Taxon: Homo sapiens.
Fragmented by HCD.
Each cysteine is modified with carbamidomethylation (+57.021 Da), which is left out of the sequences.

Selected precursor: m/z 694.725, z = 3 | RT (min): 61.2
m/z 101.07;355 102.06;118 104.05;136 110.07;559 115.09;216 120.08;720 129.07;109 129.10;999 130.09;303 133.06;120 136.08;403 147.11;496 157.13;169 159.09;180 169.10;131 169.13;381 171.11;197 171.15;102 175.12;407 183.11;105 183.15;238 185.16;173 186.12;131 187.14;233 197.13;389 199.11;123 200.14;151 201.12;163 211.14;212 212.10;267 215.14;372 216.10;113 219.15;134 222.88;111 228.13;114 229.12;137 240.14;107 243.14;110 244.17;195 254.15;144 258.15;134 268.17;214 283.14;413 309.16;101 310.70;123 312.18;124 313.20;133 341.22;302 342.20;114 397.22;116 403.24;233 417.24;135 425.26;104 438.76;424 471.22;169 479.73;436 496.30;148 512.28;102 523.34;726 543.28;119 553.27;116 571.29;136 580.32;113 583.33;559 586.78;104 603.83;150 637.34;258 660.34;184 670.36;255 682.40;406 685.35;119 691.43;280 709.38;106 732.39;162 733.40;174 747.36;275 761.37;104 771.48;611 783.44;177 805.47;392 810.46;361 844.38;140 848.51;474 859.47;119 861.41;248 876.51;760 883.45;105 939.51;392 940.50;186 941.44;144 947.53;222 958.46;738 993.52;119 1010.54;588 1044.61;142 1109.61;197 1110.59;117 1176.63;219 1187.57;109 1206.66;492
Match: [+43.0058]-RIPLPANAPVAEQVSALHR [99%]
Calculated monoisotopic mass: 2081.1494 Da | Share of listed intensity explained: 39% | Bonds covered: 16 of 18 | Source protein: Beta-ureidopropionase (UPB1, Q9UBR1) | Residues: 80-98 | Neutral mass: 2081.153 Da | Order taken from the database: R1-I2, P3-L4
Peak identities: 101.07 = imm Q, 102.06 = imm E, 110.07 = imm H, 175.12 = y_1+, 240.14 = int VSA-H2O, 258.15 = int VSA, 268.17 = int APV, 283.14 = int PAN, 310.70 = b_5++, 312.18 = y_2+, 313.20 = b_2+, 397.22 = y_7-NH3++, 403.24 = b_7++, 425.26 = y_3+, 438.76 = b_8++, 496.30 = y_4+, 523.34 = b_4+, 583.33 = y_5+, 603.83 = y_11++, 682.40 = y_6+, 691.43 = b_6+, 805.47 = b_7+, 810.46 = y_7+, 848.51 = a_8+, 859.47 = b_8-NH3+, 876.51 = b_8+, 939.51 = y_8+, 993.52 = y_9-NH3+, 1010.54 = y_9+, 1109.61 = y_10+, 1206.66 = y_11+